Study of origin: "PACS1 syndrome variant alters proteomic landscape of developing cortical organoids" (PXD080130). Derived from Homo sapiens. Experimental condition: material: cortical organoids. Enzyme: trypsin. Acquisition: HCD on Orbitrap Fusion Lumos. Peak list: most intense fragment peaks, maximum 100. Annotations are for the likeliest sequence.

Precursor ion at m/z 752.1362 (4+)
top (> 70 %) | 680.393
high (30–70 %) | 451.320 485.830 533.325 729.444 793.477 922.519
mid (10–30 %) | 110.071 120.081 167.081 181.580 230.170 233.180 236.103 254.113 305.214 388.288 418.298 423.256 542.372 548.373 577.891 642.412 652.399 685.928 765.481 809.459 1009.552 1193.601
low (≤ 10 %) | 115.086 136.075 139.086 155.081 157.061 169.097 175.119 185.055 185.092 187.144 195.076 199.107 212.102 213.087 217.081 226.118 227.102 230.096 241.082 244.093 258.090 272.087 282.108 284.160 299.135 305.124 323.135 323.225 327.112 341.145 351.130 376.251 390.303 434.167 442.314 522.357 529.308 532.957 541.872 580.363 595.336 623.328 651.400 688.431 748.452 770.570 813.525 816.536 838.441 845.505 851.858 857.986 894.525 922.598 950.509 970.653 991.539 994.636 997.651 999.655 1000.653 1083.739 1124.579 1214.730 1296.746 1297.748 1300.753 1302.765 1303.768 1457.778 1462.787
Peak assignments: 120.081: imm. F, 217.081: internal ES, 230.096: internal PC[Carbamidomethyl]-CO, 258.090: internal PC[Carbamidomethyl], 305.214: intact tag, 390.303: a1+, 418.298: b1+, 442.314: y2++, 451.320: y1+, 485.830: y3++, 533.325: b2+, 542.372: y4++, 577.891: y5++, 642.412: y6++, 652.399: a3+, 680.393: b3+, 685.928: y7++, 729.444: y8++, 765.481: a4+, 793.477: b4+, 809.459: y9++, 857.986: y10++, 894.525: a5+, 922.519: b5+, 970.653: y3+, 991.539: b6-H2O+, 1009.552: b6+, 1083.739: y4+, 1124.579: b7+, 1193.601: b8-H3PO4+
Proposed peptide: [TMTpro]-LDFIESDS[Phospho]PC[Carbamidomethyl]SSEALSK[TMTpro]K[TMTpro]
Conf.: near certain
Other candidates: nothing close
Calculated monoisotopic mass: 3004.5286 Da | Error: -4.3 ppm | Share of listed intensity explained: 61% | Bond coverage: 17 of 17 | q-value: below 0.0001 | Observed mass: 3004.516 Da | Order taken from the database: none